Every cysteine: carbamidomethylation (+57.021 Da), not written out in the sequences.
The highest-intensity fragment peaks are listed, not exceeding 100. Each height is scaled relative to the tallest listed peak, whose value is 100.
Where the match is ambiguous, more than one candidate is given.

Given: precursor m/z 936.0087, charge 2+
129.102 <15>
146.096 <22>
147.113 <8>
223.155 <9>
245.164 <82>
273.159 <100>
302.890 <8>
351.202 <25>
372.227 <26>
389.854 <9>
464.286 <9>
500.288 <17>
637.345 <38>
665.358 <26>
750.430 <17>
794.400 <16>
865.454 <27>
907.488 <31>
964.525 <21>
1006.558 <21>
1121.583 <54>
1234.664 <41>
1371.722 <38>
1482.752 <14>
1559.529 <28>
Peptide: [+26.0157]-VFVQHIDVLENSLGFK
Est. probability: 90%
Monoisotopic mass: 1869.9989 Da
Error: +2.1 ppm
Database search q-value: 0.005
What each peak is: 129.102 = y(1)-H2O; 147.113 = y(1); 245.164 = a(2); 273.159 = b(2); 351.202 = y(3); 372.227 = b(3); 464.286 = y(4); 500.288 = b(4); 637.345 = b(5); 665.358 = y(6); 750.430 = b(6); 794.400 = y(7); 865.454 = b(7); 907.488 = y(8); 964.525 = b(8); 1006.558 = y(9); 1121.583 = y(10); 1234.664 = y(11); 1371.722 = y(12); 1482.752 = y(13)-NH3

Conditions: Sample origin: Rattus norvegicus. Sample details: method: nanoLC-MS/MS, data-dependent acquisition, label-free. Peptides were generated by digestion with trypsin.